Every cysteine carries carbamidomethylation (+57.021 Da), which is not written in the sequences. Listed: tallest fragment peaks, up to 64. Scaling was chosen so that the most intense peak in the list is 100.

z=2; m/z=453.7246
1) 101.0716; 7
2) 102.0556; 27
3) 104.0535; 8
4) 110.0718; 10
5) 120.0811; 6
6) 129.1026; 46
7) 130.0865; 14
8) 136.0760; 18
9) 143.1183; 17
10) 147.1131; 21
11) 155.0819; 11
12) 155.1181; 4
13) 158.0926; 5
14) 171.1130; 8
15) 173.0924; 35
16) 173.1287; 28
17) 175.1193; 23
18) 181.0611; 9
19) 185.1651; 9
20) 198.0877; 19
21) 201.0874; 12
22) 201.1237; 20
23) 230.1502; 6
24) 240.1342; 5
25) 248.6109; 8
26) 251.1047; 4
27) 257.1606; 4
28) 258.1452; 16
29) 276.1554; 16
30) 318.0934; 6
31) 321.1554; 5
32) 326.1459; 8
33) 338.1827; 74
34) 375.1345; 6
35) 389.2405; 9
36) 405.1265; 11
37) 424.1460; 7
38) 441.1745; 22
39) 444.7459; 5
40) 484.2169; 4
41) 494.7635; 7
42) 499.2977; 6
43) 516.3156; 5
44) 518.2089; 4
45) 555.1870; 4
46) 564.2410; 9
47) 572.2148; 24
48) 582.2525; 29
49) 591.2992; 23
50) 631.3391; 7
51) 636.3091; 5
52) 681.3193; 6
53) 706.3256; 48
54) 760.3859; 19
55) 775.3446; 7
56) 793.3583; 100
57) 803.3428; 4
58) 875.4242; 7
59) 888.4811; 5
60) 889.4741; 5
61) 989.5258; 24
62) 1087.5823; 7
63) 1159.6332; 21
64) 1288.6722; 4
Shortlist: {"LSDSDIEK": 0.99}
PTMs: none | Molecular formula: C37H63N9O17 | Precursor error: +0.5 ppm | Explained intensity: 42% | Observed mass: 905.435 Da
Fragment matches: y1 = 147.11, y2 = 276.16, y3 = 389.24, y5 = 591.30, y6 = 706.33, y7 = 793.36, b2 = 201.12, b5 = 518.21, y1-H2O = 129.10, y1-NH3 = 130.09, y2-H2O = 258.15, y7-H2O = 775.34, a2 = 173.13, int DSD = 318.09, int SDSD = 405.13, Imm-E = 102.06

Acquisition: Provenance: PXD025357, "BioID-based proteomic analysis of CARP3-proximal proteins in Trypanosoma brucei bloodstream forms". Material from Trypanosoma brucei was analysed. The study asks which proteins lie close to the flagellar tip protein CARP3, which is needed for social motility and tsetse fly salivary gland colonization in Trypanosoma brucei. Conditions of this sample: material: cells; time: bloodstream form. Proteins were digested with trypsin. Note that the instrument was Q Exactive. Fragments with a clear isotope pattern were recalculated as singly charged ions.